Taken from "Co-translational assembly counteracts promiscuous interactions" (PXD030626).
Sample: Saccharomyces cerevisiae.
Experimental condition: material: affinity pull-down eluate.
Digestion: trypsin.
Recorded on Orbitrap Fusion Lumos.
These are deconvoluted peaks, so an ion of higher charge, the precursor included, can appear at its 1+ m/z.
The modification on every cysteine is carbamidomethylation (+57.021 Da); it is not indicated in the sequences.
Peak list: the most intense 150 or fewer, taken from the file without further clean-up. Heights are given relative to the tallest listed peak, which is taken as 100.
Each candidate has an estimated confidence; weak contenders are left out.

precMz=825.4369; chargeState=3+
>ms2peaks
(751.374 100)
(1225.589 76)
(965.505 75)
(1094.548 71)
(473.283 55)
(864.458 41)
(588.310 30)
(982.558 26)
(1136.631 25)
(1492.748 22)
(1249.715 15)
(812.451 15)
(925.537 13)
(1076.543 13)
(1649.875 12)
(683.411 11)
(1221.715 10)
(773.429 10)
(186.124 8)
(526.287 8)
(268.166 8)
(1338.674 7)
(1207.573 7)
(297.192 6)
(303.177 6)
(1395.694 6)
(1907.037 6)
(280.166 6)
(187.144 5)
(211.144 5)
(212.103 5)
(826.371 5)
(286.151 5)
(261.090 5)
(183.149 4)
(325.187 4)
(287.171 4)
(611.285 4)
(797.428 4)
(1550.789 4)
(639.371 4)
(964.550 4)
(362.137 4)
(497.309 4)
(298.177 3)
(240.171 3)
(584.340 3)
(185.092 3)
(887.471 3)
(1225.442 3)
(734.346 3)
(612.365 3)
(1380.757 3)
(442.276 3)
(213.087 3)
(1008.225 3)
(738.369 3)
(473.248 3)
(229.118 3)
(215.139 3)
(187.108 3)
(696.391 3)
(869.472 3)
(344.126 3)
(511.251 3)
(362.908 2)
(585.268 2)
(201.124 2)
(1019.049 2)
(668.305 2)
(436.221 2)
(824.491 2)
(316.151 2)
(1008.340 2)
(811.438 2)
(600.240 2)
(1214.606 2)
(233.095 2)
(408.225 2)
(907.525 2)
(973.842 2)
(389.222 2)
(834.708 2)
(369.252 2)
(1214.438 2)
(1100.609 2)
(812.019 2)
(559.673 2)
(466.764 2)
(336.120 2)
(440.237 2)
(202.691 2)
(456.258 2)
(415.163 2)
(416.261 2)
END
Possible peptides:
  TGKPLSVELGPGLMETIYDGIQR | confident
Formula: C109H180N28O35S; Monoisotopic mass: 2473.2887 Da; Cleavages seen: 18 of 22; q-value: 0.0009; Protein match: V-type proton ATPase catalytic subunit A (VMA1, P17255); Position in protein: 89-111; Organism: Saccharomyces cerevisiae; Neutral mass: 2473.289 Da
Peak assignments: 303.177 y2 +QR; 416.261 y3 +I; 473.283 y4 +G; 588.310 y5 +D; 751.374 y6 +Y; 864.458 y7 +I; 965.505 y8 +T; 1094.548 y9 +E; 1225.589 y10 +M; 1338.674 y11 +L; 1395.694 y12 +G; 1492.748 y13 +P; 287.171 b3 +TGK; 497.309 b5 +PL; 584.340 b6 +S; 683.411 b7 +V; 812.451 b8 +E; 925.537 b9 +L; 982.558 b10 +G; 1136.631 b12 +PG; 1249.715 b13 +L; 1380.757 b14 +M; 286.151 y2-NH3; 456.258 y4-NH3; 734.346 y6-NH3; 1076.543 y9-H2O; 1207.573 y10-H2O; 738.369 y13-NH3 2+; 907.525 b9-H2O; 964.550 b10-H2O; 1221.715 a13; 183.149 int(PL-CO); 186.124 int(GK); 187.108 int(SV); 187.144 int(TI-CO); 201.124 int(LS); 211.144 int(PL); 212.103 int(GPG); 215.139 int(TI); 229.118 int(VE); 233.095 int(ME-CO); 261.090 int(ME); 268.166 int(LGP); 280.166 int(PLS-H2O); 298.177 int(PLS); 316.151 int(SVE); 325.187 int(LGPG); 336.120 int(YDG); 344.126 int(MET-H2O); 362.137 int(MET); 526.287 int(PLSVE); 639.371 int(PLSVEL)